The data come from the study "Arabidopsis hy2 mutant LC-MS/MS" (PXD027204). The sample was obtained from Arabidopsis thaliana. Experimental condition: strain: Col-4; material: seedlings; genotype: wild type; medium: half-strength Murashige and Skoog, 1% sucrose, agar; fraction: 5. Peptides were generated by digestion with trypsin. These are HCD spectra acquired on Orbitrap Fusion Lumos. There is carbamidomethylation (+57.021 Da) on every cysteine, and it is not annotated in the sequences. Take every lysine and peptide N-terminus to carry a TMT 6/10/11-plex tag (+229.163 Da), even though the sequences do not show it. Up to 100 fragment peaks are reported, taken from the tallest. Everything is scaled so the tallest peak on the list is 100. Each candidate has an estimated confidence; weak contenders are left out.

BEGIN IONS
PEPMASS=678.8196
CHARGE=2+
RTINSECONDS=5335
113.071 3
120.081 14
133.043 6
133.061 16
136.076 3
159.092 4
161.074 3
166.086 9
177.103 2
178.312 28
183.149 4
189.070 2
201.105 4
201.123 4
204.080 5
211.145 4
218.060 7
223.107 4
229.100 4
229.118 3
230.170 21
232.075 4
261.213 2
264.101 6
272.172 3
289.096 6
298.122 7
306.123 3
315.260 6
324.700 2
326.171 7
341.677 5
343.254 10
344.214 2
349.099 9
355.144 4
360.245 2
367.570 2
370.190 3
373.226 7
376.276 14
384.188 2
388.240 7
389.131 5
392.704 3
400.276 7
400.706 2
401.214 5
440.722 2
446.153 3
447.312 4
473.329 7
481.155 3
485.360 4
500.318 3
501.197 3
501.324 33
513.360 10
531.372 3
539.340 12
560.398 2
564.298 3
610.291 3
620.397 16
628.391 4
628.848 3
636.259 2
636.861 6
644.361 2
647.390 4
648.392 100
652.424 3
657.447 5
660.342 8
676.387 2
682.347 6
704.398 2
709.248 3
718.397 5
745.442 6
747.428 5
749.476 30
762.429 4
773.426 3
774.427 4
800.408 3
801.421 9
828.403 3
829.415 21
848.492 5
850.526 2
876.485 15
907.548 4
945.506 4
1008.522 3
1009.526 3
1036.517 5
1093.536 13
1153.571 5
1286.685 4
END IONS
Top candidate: GTLFPMCGMN (0.99)
Modified residues: only the fixed ones; Molecular formula: C55[13C]4H94N13[15N]O16S3; Mass error: +0.6 ppm; Cleavages seen: 8 of 9; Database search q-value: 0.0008; Measured neutral mass: 1355.625 Da; Cleavage: one end was not made by the enzyme; Order not fixed by the main ion series: G1-T2
Fragment ions:
y1 133.06
y2 264.10
y4 481.16
y6 709.25
b2 388.24
b3 501.32
b4 648.39
b5 745.44
b6 876.49
b7 1036.52
b8 1093.54
a2 360.25
a3 473.33
a4 620.40
a6 848.49
a7 1008.52
int MCG 349.10
int PMC 389.13
int PMCG 446.15
immonium F 120.08
immonium C(cam) 133.04
cleaved tag 230.17
a7+i 1009.53